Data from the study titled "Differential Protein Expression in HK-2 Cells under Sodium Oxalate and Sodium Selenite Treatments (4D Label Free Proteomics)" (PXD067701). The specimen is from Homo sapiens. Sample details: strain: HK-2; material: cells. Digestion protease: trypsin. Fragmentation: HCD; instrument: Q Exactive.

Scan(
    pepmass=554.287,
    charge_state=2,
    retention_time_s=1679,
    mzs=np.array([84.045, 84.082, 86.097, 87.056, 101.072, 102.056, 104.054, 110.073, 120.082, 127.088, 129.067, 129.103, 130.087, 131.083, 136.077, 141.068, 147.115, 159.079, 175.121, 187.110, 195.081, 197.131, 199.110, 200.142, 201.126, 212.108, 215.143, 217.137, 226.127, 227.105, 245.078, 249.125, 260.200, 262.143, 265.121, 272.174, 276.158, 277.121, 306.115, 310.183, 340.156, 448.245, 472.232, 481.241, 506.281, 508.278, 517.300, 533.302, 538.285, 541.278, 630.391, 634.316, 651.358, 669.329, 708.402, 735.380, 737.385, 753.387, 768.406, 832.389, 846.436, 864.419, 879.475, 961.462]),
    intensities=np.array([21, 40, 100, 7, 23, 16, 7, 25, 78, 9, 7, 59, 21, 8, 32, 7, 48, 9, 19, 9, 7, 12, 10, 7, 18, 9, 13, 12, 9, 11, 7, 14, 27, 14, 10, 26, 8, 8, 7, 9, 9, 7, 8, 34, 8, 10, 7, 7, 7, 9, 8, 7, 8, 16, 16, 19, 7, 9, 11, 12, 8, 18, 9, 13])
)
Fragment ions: imm. Q-17 at 84.045; imm. K-17 at 84.082; imm. L/I at 86.097; a1 at 87.056; imm. Q at 101.072; imm. M at 104.054; y1-18 at 129.103; y1-17 at 130.087; imm. Y at 136.077; y1 at 147.115; b2-17 at 195.081; b2 at 212.108; y2 at 260.200; b3 at 340.156; y5 at 669.329; y6 at 768.406; b8 at 961.462
Leading candidate: NPQVYMDIK
How sure: 95%
Competing matches: nothing close
Monoisotopic mass: 1106.5430 Da; Explained intensity: 43%; Neutral mass: 1106.559 Da; Termini: one end was not made by the enzyme; Order taken from the database: N1-P2, Y5-D7